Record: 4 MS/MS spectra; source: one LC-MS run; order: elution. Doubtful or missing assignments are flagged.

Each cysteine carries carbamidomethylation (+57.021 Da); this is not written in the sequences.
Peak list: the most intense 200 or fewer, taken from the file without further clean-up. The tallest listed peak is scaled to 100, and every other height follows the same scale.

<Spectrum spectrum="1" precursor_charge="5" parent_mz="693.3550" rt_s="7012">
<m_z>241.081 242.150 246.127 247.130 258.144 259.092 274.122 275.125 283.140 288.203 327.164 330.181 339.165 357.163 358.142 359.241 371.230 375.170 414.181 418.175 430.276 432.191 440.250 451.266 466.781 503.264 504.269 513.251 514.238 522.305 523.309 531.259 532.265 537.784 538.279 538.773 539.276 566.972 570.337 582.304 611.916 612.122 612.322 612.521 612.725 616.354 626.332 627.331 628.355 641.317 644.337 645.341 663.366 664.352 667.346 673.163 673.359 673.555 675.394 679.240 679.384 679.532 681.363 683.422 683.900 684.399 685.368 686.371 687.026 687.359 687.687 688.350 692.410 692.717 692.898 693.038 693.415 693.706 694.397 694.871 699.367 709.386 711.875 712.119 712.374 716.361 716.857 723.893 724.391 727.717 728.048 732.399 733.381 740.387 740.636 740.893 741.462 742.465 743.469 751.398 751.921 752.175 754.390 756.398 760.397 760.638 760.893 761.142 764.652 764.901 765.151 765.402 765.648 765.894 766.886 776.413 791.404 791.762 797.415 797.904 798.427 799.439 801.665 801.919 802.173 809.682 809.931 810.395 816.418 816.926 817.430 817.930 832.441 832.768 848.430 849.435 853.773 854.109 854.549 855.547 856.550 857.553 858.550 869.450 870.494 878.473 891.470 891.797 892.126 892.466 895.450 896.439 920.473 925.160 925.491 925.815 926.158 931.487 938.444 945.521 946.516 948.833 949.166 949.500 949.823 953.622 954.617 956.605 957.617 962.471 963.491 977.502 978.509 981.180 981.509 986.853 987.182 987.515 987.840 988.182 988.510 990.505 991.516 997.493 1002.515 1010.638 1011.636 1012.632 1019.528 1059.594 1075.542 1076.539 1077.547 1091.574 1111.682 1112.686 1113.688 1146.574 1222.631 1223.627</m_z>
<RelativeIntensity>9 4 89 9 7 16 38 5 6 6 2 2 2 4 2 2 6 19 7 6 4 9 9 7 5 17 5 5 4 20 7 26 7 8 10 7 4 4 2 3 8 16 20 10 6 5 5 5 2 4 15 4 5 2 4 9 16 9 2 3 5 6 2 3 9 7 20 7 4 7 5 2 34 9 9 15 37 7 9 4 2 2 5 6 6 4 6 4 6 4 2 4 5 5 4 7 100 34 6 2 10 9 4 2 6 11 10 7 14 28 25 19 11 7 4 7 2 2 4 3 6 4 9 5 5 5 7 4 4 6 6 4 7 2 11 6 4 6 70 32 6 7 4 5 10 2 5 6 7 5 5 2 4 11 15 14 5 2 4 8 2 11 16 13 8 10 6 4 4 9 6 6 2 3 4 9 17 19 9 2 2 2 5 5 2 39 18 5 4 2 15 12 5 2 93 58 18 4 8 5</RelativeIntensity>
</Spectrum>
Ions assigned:
| m/z | ion |
|---|---|
| 685.368 | y5 |
| 522.305 | y4 |
| 987.515 | y25³⁺ M+2 |
| 987.182 | y25³⁺ M+1 |
| 259.092 | b2 |
| 949.166 | y24³⁺ M+1 |
| 925.491 | y23³⁺ M+1 |
| 949.500 | y24³⁺ M+2 |
| 848.430 | y6 |
| 925.160 | y23³⁺ |
| 948.833 | y24³⁺ |
| 538.279 | y8²⁺ |
| 241.081 | b2-H2O |
| 986.853 | y25³⁺ |
| 962.471 | y7 |
| 1222.631 | y9 |
| 686.371 | y5 M+1 |
| 892.126 | y22³⁺ M+2 |
| 451.266 | y3 |
| 523.309 | y4 M+1 |
| 854.109 | y21³⁺ M+1 |
| 891.797 | y22³⁺ M+1 |
| 288.203 | y2 |
| 849.435 | y6 M+1 |
| 891.470 | y22³⁺ |
| 997.493 | b9-H2O |
| 733.381 | y11²⁺ |
| 892.466 | y22³⁺ M+3 |
| 1223.627 | y9 M+1 |
| 667.346 | y10-NH3²⁺ |
| 853.773 | y21³⁺ |
| 754.390 | b14-H2O²⁺ |
| 797.904 | y12²⁺ |
Sequence: EEFPNATILRPGTVFGHEDKFLNYYAYLR picked at isotope +2
Estimated confidence: 95%
Intensity explained: 16%

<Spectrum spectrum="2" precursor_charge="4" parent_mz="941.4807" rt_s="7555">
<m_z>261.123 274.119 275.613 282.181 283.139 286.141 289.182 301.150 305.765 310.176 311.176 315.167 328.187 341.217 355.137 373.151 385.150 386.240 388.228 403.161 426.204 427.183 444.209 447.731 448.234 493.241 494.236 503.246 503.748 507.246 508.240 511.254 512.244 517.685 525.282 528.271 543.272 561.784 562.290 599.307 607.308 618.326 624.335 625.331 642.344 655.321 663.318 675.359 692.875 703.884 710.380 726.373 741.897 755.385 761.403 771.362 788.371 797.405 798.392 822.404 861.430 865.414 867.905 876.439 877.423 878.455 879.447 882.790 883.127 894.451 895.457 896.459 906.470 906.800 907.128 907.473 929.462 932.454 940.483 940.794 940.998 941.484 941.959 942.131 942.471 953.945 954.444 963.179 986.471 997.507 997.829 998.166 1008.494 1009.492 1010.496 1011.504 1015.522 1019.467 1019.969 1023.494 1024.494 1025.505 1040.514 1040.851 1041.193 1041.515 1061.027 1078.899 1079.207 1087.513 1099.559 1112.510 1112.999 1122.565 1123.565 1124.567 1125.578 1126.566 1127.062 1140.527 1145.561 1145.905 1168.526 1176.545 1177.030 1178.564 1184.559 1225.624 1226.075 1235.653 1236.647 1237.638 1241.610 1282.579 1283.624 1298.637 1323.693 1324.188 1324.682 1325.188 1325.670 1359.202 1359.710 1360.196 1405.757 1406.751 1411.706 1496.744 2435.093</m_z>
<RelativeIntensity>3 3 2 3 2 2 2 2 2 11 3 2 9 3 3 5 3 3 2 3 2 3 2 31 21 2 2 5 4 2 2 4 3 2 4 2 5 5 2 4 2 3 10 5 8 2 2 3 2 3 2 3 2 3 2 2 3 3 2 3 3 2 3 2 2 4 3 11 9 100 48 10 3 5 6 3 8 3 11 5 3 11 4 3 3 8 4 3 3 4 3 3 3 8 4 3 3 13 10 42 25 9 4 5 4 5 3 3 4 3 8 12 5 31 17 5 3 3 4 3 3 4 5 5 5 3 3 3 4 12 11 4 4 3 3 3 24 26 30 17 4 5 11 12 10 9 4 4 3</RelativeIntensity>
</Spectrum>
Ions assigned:
| m/z | ion |
|---|---|
| 894.451 | y8 |
| 895.457 | y8 M+1 |
| 1023.494 | y9 |
| 447.731 | y8²⁺ |
| 1122.565 | y10 |
| 1324.682 | y24²⁺ M+2 |
| 1324.188 | y24²⁺ M+1 |
| 1024.494 | y9 M+1 |
| 1323.693 | y24²⁺ |
| 448.234 | y8²⁺ M+1 |
| 1123.565 | y10 M+1 |
| 1325.188 | y24²⁺ M+3 |
| 1235.653 | y11 |
| 1359.710 | y25²⁺ M+1 |
| 310.176 | b3-H2O |
| 1236.647 | y11 M+1 |
| 882.790 | y24³⁺ |
| 896.459 | y8 M+2 |
| 624.335 | b6-H2O |
| 1405.757 | y13 |
| 1025.505 | y9 M+2 |
| 328.187 | b3 |
| 883.127 | y24³⁺ M+1 |
| 1406.751 | y13 M+1 |
| 642.344 | b6 |
| 907.128 | y25³⁺ M+2 |
| 1359.202 | y25²⁺ |
| 503.246 | y9-H2O²⁺ |
| 1040.851 | y28³⁺ M+1 |
| 906.800 | y25³⁺ M+1 |
| 1124.567 | y10 M+2 |
| 561.784 | y10²⁺ |
| 997.507 | y27³⁺ |
| 1040.514 | y28³⁺ |
| 1041.193 | y28³⁺ M+2 |
| 1496.744 | b14-NH3 |
| 525.282 | y4 |
| 503.748 | y9-H2O²⁺ M+1 |
| 511.254 | b5-H2O |
| 274.119 | int(SW) |
| 797.405 | y7 |
| 1125.578 | y10 M+3 |
| 1178.564 | b21²⁺ |
| 512.244 | y9²⁺ |
| 311.176 | b3-H2O M+1 |
| 1015.522 | y18-H2O²⁺ |
| 403.161 | int(ESW) |
| 618.326 | y11²⁺ |
| 906.470 | y25³⁺ |
| 385.150 | int(ESW-H2O) |
| 726.373 | y19³⁺ |
| 315.167 | int(SNL) |
| 876.439 | y8-H2O |
| 444.209 | int(SNLE) |
| 877.423 | y8-NH3 |
| 388.228 | y3 |
| 562.290 | y10²⁺ M+1 |
| 301.150 | int(VSN) |
| 283.139 | int(VSN-H2O) |
| 286.141 | int(PTS) |
Sequence: EVVSNLESWAPTSLAEKWDNVGLLVEPSGQHNVR picked at isotope +2
Estimated confidence: 90%
Intensity explained: 65%

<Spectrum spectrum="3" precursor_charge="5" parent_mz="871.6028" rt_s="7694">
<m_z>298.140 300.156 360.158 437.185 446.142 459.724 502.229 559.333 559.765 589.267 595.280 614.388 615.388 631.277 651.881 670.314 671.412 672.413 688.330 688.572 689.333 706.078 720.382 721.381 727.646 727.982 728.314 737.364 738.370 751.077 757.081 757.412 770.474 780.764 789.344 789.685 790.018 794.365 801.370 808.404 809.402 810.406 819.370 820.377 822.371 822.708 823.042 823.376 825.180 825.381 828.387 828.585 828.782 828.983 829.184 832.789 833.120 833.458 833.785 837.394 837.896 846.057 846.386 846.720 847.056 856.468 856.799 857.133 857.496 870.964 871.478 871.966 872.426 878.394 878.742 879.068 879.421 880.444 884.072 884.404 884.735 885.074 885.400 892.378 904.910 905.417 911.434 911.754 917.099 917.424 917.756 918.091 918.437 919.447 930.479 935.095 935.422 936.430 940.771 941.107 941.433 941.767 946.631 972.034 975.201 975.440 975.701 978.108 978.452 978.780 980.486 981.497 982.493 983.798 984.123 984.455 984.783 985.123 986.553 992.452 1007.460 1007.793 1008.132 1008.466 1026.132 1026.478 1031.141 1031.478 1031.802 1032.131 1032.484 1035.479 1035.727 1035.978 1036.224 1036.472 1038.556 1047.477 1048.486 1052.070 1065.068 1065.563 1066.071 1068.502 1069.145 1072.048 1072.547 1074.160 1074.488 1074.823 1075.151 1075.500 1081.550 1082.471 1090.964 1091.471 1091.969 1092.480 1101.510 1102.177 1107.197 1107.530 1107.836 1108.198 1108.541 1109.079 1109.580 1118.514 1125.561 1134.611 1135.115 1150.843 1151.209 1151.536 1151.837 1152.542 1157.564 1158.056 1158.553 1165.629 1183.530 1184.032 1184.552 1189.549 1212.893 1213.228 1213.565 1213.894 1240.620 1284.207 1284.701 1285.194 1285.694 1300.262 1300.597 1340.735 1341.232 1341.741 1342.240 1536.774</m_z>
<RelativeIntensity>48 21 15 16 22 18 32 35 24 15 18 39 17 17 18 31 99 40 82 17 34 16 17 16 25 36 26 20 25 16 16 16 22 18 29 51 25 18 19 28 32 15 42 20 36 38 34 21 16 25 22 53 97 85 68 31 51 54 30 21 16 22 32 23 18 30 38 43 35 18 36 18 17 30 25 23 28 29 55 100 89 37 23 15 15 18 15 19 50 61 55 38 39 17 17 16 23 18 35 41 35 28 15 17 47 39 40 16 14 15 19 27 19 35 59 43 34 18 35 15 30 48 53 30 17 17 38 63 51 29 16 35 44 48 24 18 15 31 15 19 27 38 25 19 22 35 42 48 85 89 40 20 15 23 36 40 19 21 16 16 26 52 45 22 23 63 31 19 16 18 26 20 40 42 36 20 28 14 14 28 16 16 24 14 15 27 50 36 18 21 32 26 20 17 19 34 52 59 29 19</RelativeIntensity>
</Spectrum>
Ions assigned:
| m/z | ion |
|---|---|
| 884.404 | b9-H2O |
| 828.782 | y37⁵⁺ M+2 |
| 1074.823 | y28³⁺ M+2 |
| 828.983 | y37⁵⁺ M+3 |
| 1074.488 | y28³⁺ M+1 |
| 688.330 | y11²⁺ |
| 1031.478 | y27³⁺ M+1 |
| 884.072 | y22³⁺ |
| 828.585 | y37⁵⁺ M+1 |
| 1008.132 | y26³⁺ M+2 |
| 1107.530 | y29³⁺ M+1 |
| 789.685 | y19³⁺ M+1 |
| 1213.565 | y32³⁺ M+2 |
| 917.099 | y23³⁺ |
| 1074.160 | y28³⁺ |
| 1007.793 | y26³⁺ M+1 |
| 941.107 | y24³⁺ M+1 |
| 1075.151 | y28³⁺ M+3 |
| 1091.471 | y17²⁺ M+1 |
| 822.708 | y20³⁺ M+1 |
| 1031.141 | y27³⁺ |
| 1213.894 | y32³⁺ M+3 |
| 822.371 | y20³⁺ |
| 1090.964 | y17²⁺ |
| 727.982 | y17³⁺ M+1 |
| 941.433 | y24³⁺ M+2 |
| 940.771 | y24³⁺ |
| 559.333 | y4 |
| 983.798 | y25³⁺ |
| 823.042 | y20³⁺ M+2 |
| 846.386 | y21³⁺ M+1 |
| 502.229 | int(PGSPY) |
| 1047.477 | y8-H2O |
| 1007.460 | y26³⁺ |
| 1008.466 | y26³⁺ M+3 |
| 789.344 | y19³⁺ |
| 941.767 | y24³⁺ M+3 |
| 1213.228 | y32³⁺ M+1 |
| 728.314 | y17³⁺ M+2 |
| 1107.197 | y29³⁺ |
| 790.018 | y19³⁺ M+2 |
| 727.646 | y17³⁺ |
| 885.400 | b9-H2O M+1 |
| 1082.471 | y17-NH3²⁺ |
| 846.720 | y21³⁺ M+2 |
| 846.057 | y21³⁺ |
| 828.387 | y37⁵⁺ |
| 823.376 | y20³⁺ M+3 |
| 300.156 | int(VEA) |
| 1150.843 | y30³⁺ |
| 1091.969 | y17²⁺ M+2 |
| 905.417 | y14²⁺ M+1 |
| 459.724 | y7²⁺ |
| 847.056 | y21³⁺ M+3 |
| 1184.032 | y19²⁺ M+1 |
| 1183.530 | y19²⁺ |
| 1212.893 | y32³⁺ |
| 1048.486 | y8-H2O M+1 |
| 904.910 | y14²⁺ |
| 360.158 | int(MVE) |
Sequence: DVPGSPYSVMVEAAEAVNAVGKPCDCCLPGRFDEDDLRR picked at isotope +2
Estimated confidence: 80%
Could also be: DVPGSPYSVMVEAAEAVN(+0.98)AVGKPCDCCLPGRFDEDDLRR picked at isotope +1 (prob. 10%)
A deamidated peptide is hard to tell from a heavier isotope of the unmodified one.

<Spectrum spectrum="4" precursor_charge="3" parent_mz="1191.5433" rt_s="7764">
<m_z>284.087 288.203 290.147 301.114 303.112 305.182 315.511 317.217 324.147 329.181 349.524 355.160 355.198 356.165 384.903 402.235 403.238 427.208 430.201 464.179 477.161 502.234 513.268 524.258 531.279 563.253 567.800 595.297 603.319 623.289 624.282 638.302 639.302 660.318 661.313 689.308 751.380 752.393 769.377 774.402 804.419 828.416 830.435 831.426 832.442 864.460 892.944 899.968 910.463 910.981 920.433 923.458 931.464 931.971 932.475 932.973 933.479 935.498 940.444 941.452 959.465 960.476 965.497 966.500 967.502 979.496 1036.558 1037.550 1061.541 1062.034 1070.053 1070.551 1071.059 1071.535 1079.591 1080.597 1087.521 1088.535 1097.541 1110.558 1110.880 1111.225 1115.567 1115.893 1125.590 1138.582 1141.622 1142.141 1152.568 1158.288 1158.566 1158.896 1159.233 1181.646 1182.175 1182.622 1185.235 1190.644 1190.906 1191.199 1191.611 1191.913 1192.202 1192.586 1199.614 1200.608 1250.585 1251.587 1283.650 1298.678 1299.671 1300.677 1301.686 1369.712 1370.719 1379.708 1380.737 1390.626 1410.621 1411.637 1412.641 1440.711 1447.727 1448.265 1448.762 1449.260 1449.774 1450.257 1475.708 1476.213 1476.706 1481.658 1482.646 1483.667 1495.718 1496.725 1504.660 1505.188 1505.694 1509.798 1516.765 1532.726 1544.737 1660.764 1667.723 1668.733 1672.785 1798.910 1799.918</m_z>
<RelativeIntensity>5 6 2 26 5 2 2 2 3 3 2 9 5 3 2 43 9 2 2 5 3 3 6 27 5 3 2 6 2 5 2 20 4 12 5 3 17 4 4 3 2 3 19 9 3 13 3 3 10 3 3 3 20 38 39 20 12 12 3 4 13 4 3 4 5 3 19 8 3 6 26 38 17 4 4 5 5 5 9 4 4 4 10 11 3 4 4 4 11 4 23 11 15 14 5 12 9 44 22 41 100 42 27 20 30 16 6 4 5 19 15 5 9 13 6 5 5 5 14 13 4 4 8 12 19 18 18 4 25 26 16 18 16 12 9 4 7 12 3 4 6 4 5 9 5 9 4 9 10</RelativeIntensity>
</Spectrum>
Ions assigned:
| m/z | ion |
|---|---|
| 402.235 | y4 |
| 301.114 | b3 |
| 830.435 | y8 |
| 1481.658 | y13 |
| 1410.621 | y12 |
| 959.465 | y9 |
| 660.318 | y6 |
| 1668.733 | y14 M+1 |
| 403.238 | y4 M+1 |
| 1660.764 | b14 |
| 1504.660 | y25²⁺ |
| 513.268 | y5-H2O |
| 1250.585 | y11 |
| 531.279 | y5 |
| 1087.521 | y10 |
| 284.087 | b3-NH3 |
| 1667.723 | y14 |
| 1390.626 | y23²⁺ |
| 464.179 | b4 |
| 1251.587 | y11 M+1 |
| 941.452 | y9-H2O |
| 960.476 | y9 M+1 |
| 563.253 | b5 |
| 305.182 | y3 |
Sequence: NGEYVDLFQQHSIQ(+0.98)GWWACYQEGIEEPTGK picked at isotope +2
Estimated confidence: 25%
Could also be: NGEYVDLFQ(+0.98)QHSIQGWWACYQEGIEEPTGK picked at isotope +2 (prob. 25%); NGEYVDLFQQ(+0.98)HSIQGWWACYQEGIEEPTGK picked at isotope +2 (prob. 20%); NGEYVDLFQQHSIQGWWACYQEGIEEPTGK picked at isotope +3 (prob. 20%)
A deamidated peptide is hard to tell from a heavier isotope of the unmodified one.

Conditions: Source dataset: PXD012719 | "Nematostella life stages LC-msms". The biological source of the sample is Nematostella vectensis. The peptides come from proteins digested with trypsin. Instrument: Q Exactive, HCD.